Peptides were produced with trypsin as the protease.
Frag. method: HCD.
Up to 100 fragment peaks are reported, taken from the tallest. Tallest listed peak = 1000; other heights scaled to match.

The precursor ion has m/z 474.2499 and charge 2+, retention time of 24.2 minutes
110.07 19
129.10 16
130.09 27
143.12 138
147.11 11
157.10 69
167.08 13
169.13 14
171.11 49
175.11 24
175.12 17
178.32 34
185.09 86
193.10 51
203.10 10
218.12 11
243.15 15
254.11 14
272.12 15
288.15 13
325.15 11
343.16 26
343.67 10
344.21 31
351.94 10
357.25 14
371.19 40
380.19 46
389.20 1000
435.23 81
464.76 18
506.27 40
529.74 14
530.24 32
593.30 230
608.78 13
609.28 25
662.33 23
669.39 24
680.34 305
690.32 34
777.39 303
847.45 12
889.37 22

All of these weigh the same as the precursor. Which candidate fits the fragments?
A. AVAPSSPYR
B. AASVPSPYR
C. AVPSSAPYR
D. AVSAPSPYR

Answer: C, AVPSSAPYR. Matched b and y ions stand at 5 for A, 2 for B, 8 for C and 5 for D.

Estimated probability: 99%
Assignments:
ion	m/z
a2	143.12
int PS-CO	157.10
int PS-H2O	167.08
b2	171.11
y1	175.12
int PS	185.09
int PSS-H2O	254.11
int PSS	272.12
y5-H2O++	288.15
int PSSA	343.16
y7-H2O++	380.19
y7++	389.20
y3	435.23
y4	506.27
y5	593.30
y6-H2O	662.33
y6	680.34
y7	777.39